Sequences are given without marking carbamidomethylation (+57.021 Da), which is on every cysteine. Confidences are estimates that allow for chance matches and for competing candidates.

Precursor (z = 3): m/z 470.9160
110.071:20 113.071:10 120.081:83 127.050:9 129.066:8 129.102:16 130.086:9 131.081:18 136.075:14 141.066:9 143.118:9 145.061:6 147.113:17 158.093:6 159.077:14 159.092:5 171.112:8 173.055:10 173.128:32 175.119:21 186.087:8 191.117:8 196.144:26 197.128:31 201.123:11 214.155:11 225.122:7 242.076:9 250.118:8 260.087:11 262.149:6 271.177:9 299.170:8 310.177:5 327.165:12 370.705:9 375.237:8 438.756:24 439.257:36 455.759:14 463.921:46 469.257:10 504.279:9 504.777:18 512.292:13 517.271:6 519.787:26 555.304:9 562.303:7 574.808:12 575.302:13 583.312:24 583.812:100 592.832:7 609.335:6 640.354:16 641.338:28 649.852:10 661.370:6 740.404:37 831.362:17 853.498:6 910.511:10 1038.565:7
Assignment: GDSLGAGIVEHLSR
Probability correct: 99%
Modified residues: none | Elemental formula: C59H99N19O21 | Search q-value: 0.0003 | Cleavage: one end was not made by the enzyme | Stretches of unproven order: G1-D2, G5-A6
Marked peaks: {"110.071": "immonium H", "145.061": "a2", "158.093": "y1-NH3", "173.055": "b2", "175.119": "y1", "186.087": "internal GAG", "242.076": "b3-H2O", "260.087": "b3", "262.149": "y2", "299.170": "internal LGAG", "370.705": "y6²⁺", "375.237": "y3", "455.759": "y8²⁺", "512.292": "y4", "519.787": "y10²⁺", "575.302": "b12²⁺", "641.338": "y5", "740.404": "y6", "853.498": "y7", "910.511": "y8", "1038.565": "y10"}

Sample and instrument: Species in the dataset: Homo sapiens and Mus musculus. Experimental condition: strain: C57BL/6; material: cerebellum; genotype: Sacs knockout; extract: whole tissue lysate (8 M urea); method: Orbitrap Exploris 480. Protease used: trypsin. Fragmentation mode: HCD.